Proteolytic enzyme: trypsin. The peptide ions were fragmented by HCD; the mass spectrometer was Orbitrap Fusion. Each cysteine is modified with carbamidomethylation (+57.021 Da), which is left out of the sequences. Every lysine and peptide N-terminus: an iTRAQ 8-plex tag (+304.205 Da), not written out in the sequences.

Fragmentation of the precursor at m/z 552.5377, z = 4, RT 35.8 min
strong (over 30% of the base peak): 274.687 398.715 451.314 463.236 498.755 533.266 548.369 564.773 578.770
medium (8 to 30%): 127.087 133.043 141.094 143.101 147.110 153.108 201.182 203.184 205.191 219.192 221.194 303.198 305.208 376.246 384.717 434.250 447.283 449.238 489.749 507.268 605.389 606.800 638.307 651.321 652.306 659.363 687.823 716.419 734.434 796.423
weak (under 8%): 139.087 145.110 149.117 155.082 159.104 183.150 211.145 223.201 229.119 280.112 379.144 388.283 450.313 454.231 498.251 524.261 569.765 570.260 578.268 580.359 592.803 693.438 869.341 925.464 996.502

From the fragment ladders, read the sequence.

Charge 4+ and m/z 552.5377 put the neutral mass of the precursor at 2206.122 Da.

y ladder, read from the C-terminal end, beginning with water plus a proton (19.018):
y1 451.314: +432.296 = K(+304.21)
y2 548.369: +97.055 = P
y3 605.389: +57.020 = G
y4 734.434: +129.045 = E
Interval from the last y ion to the full peptide (MH+): 1472.69 = a gap that this step does not resolve

Starting from a proton (1.007), the b series reads from the N-terminus:
b1 376.246: +375.239 = A with the terminal +304.21
b2 447.283: +71.037 = A
b4 659.363: +212.080 = a gap that fits D + P (order open)
b5 796.423: +137.060 = H
b6 925.464: +129.041 = E
b7 996.502: +71.038 = A

Joining the ladders at b 996.502 and y 734.434: 477.20 = a gap that this step does not resolve

The steps fix AA[212.080 Da]HEA[477.20 Da]EGPK, where a mass stands for residues that they leave open.

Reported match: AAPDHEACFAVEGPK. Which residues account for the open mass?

PD weighs 212.080, for the gap of 212.080.
C[Carbamidomethyl]FAV weighs 477.205, for the gap of 477.20.
Total: 2206.130 Da calculated, 2206.122 Da from the precursor.

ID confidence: 99%
Peak assignments: b8++ = 578.770 | b7++ = 498.755 | y1 = 451.314 | b6++ = 463.236 | y2++ = 274.687 | y2 = 548.369 | b5++ = 398.715 | b9++ = 652.306 | y3 = 605.389 | b1 = 376.246 | b2 = 447.283 | b4 = 659.363 | b10++ = 687.823 | int GP-CO = 127.087 | y3++ = 303.198 | b5 = 796.423 | C(cam) immonium = 133.043 | y4 = 734.434 | y4-H2O = 716.419 | b7-H2O++ = 489.749 | int VE = 229.119 | int ACF = 379.144 | int GP = 155.082 | b7 = 996.502 | b6 = 925.464 | b6-H2O++ = 454.231 | b8-H2O++ = 569.765